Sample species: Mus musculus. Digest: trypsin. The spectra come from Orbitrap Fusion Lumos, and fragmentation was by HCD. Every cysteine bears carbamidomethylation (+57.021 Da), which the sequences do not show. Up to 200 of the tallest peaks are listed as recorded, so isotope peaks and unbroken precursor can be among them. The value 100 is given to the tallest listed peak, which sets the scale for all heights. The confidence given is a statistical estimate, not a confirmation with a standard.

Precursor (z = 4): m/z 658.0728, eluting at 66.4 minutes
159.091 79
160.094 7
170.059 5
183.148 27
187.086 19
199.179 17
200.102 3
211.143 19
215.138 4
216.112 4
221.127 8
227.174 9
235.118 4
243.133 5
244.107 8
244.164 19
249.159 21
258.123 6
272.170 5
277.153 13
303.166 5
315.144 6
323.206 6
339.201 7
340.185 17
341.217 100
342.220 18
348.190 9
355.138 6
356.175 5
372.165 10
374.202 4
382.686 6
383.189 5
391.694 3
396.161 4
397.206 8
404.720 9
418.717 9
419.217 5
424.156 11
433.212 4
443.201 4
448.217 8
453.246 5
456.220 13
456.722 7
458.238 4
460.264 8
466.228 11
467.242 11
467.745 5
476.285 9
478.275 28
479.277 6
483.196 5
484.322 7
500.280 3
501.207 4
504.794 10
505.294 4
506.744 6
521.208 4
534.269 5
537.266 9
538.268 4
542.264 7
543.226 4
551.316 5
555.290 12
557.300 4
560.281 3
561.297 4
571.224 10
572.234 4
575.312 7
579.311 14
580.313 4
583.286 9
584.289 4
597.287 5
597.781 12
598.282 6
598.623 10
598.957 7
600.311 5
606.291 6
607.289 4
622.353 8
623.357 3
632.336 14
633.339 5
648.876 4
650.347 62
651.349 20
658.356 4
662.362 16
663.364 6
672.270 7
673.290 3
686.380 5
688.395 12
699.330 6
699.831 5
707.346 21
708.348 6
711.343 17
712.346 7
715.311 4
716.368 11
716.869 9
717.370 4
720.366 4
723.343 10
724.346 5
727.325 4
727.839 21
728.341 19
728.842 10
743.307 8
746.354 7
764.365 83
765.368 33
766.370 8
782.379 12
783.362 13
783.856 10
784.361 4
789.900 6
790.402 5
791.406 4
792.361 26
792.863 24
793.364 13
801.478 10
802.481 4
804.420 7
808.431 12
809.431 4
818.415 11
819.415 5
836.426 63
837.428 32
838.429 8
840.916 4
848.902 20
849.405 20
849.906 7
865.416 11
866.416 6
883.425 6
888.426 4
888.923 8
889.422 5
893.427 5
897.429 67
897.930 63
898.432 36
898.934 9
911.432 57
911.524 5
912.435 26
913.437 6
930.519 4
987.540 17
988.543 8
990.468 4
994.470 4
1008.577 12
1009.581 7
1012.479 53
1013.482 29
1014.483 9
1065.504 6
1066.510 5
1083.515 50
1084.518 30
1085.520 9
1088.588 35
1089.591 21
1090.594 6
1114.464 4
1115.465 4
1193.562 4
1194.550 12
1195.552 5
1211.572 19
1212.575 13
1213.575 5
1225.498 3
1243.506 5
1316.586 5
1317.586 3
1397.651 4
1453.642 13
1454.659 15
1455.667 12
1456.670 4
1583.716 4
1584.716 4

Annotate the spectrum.
159.091	Imm-W
160.094	Imm-W M+1
183.148	int. PL-CO
200.102	int. QA
211.143	int. PL
215.138	int. LQ[Deamidated]-CO
216.112	int. GW-CO
235.118	int. HP
243.133	int. LQ[Deamidated]
244.107	int. GW
244.164	y2+
249.159	int. YI-CO
258.123	int. AW
277.153	int. YI
303.166	b3+
315.144	int. WQ
323.206	y3-H2O+
340.185	int. PLQ[Deamidated]
341.217	y3+
342.220	y3+ M+1
348.190	int. YIA
372.165	int. GWQ
382.686	y8++
383.189	y8++ M+1
397.206	int. PLQ[Deamidated]G
418.717	b7++
419.217	b7++ M+1
443.201	int. GWQA
448.217	b4-H2O+
456.220	y9++
456.722	y9++ M+1
458.238	b8-H2O++
460.264	y4-H2O+
466.228	b4+
467.242	b8++
467.745	b8++ M+1
476.285	int. KYIA
478.275	y4+
479.277	y4+ M+1
501.207	int. Q[Deamidated]GWQ
506.744	y10++
534.269	int. YIAW
542.264	y11++
551.316	a5+
561.297	b5-H2O+
579.311	b5+
580.313	b5+ M+1
583.286	int. PLQ[Deamidated]GW
584.289	int. PLQ[Deamidated]GW M+1
597.287	y12-H2O++
597.781	y12-NH3++
598.282	y12-NH3++ M+1
598.623	y17+++
598.957	y17+++ M+1
606.291	y12++
622.353	a6+
623.357	a6+ M+1
632.336	b6-H2O+
633.339	b6-H2O+ M+1
650.347	b6+
651.349	b6+ M+1
699.330	y13++
699.831	y13++ M+1
707.346	y7+
708.348	y7+ M+1
711.343	int. PLQ[Deamidated]GWQ
712.346	int. PLQ[Deamidated]GWQ M+1
727.839	y14++
728.341	y14++ M+1
728.842	y14++ M+2
746.354	y8-H2O+
764.365	y8+
765.368	y8+ M+1
766.370	y8+ M+2
783.362	y15-H2O++
792.361	y15++
792.863	y15++ M+1
793.364	y15++ M+2
808.431	a7+
809.431	a7+ M+1
818.415	b7-H2O+
819.415	b7-H2O+ M+1
836.426	b7+
837.428	b7+ M+1
838.429	b7+ M+2
848.902	y16++
849.405	y16++ M+1
849.906	y16++ M+2
888.426	y17-H2O++
888.923	y17-NH3++
889.422	y17-NH3++ M+1
893.427	y9-H2O+
897.429	y17++
897.930	y17++ M+1
898.432	y17++ M+2
898.934	y17++ M+3
911.432	y9+
912.435	y9+ M+1
913.437	y9+ M+2
994.470	y10-H2O+
1012.479	y10+
1013.482	y10+ M+1
1014.483	y10+ M+2
1065.504	y11-H2O+
1066.510	y11-H2O+ M+1
1083.515	y11+
1084.518	y11+ M+1
1085.520	y11+ M+2
1193.562	b22++
1194.550	y12-NH3+
1195.552	y12-NH3+ M+1
1211.572	y12+
1212.575	y12+ M+1
1213.575	y12+ M+2
1397.651	y13+
1583.716	y15+
1584.716	y15+ M+1

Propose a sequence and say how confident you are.
SSKYIAWPLQ[Deamidated]GWQATFGGGDHPPK - very strong, 99%

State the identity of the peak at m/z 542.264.
The identity of the m/z 542.264 peak is y11++: the last 11 residues (ATFGGGDHPPK), charge 2+.